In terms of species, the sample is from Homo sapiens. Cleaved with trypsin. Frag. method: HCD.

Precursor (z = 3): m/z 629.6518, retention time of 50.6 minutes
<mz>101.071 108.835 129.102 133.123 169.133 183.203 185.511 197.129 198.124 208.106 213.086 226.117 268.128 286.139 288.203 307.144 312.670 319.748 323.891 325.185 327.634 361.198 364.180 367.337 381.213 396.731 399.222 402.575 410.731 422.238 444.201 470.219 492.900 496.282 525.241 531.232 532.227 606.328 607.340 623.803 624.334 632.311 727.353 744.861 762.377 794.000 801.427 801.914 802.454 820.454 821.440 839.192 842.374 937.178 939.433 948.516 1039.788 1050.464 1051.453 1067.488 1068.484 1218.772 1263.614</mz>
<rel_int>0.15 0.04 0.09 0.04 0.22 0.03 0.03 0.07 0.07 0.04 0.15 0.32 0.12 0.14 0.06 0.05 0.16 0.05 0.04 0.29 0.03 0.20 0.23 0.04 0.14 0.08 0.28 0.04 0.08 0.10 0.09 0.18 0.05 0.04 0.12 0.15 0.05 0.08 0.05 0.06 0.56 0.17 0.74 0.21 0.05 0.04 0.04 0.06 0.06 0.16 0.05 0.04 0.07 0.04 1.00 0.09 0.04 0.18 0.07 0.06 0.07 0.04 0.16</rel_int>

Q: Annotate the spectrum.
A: 307.14: y2 +C[Carbamidomethyl]K | 444.20: y3 +H | 531.23: y4 +S | 727.35: y6 +PV | 364.18: y6++ | 842.37: y7 +D | 939.43: y8 +P | 470.22: y8++ | 1067.49: y9 +Q | 1263.61: y11 +PV | 632.31: y11++ | 744.86: y13++ +PQ | 286.14: b2 +[Acetyl]-DK | 399.22: b3 +L | 496.28: b4 +P | 624.33: b5 +Q | 312.67: b5++ | 361.20: b6++ +P | 820.45: b7 +V | 410.73: b7++ | 948.52: b8 +Q | 129.10: y1-H2O | 1050.46: y9-NH3 | 525.24: y9-H2O++ | 623.80: y11-NH3++ | 268.13: b2-H2O | 381.21: b3-H2O | 606.33: b5-H2O | 802.45: b7-H2O | 169.13: internal-PV-CO | 197.13: internal-PV | 198.12: internal-PQ-CO | 213.09: internal-PD | 226.12: internal-PQ | 325.19: internal-QPV | 422.24: internal-PQPV | 101.07: immonium Q | 1068.48: y9 isotope

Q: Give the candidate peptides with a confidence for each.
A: [Acetyl]-DKLPQPVQPDPVSHC[Carbamidomethyl]K [0.99]

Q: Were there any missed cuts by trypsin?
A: The sequence shows 1: after K2.